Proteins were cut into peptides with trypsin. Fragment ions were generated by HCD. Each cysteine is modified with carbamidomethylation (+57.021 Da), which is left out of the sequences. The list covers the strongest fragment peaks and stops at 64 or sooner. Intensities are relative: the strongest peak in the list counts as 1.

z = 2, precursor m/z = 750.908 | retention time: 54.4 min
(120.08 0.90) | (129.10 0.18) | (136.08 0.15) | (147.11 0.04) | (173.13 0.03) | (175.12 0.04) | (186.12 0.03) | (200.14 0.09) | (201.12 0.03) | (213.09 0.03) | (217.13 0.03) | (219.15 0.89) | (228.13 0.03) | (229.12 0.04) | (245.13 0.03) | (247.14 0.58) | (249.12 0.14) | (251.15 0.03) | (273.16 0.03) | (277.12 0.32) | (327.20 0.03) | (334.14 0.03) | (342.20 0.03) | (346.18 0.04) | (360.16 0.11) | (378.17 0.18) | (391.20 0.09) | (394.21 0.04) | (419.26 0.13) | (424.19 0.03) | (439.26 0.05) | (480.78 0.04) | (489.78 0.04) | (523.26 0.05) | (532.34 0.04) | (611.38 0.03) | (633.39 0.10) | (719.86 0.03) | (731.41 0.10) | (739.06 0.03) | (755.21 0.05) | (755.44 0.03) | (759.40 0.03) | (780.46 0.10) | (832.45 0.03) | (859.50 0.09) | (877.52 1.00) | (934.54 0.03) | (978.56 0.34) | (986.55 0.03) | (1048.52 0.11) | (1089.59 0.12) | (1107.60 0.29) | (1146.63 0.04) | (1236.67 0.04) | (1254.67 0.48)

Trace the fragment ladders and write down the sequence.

Precursor m/z 750.908 at 2+ works out to 1499.801 Da neutral mass.

In the y series, reading runs from the C-terminus and begins at water plus a proton (19.018):
y1 147.11: +128.09 = K
y 419.26: +272.15 = residues not identified by this step
y 532.34: +113.08 = L/I
y 633.39: +101.05 = T
y 780.46: +147.07 = F
y 877.52: +97.06 = P
y 978.56: +101.04 = T
y 1107.60: +129.04 = E
y 1254.67: +147.07 = F
Interval from the last y ion to the full peptide (MH+): 246.14 = a gap that fits F + V (order open)

The b series goes from the N-terminus, and its starting value is a proton (1.007):
b2 247.14: +246.13 = a gap that fits F + V (order open)
b3 394.21: +147.07 = F
b4 523.26: +129.05 = E

Combined: {246.13}FETPFTL{272.15}K. These steps give only the mass of each gap. Any L could be I.

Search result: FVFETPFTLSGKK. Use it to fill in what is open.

- FV: calculated 246.137, observed 246.13
- SGK: calculated 272.148, observed 272.15
The peptide's calculated mass is 1499.802 Da.

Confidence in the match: high
Marked peaks: {"877.52": "y8", "120.08": "F immonium", "219.15": "a2", "247.14": "b2", "1254.67": "y11", "978.56": "y9", "277.12": "internal-FE", "1107.60": "y10", "129.10": "y1-H2O", "378.17": "internal-FET", "249.12": "internal-FT", "419.26": "y4", "1089.59": "y10-H2O", "360.16": "internal-FET-H2O", "633.39": "y6", "780.46": "y7", "859.50": "y8-H2O", "439.26": "y8^2", "523.26": "b4", "147.11": "y1", "346.18": "internal-TPF", "1236.67": "y11-H2O", "489.78": "y9^2", "394.21": "b3", "480.78": "y9-H2O^2", "532.34": "y5", "186.12": "internal-GK", "173.13": "internal-LS-CO", "245.13": "internal-PF", "217.13": "internal-PF-CO", "201.12": "internal-LS", "273.16": "internal-SGK"}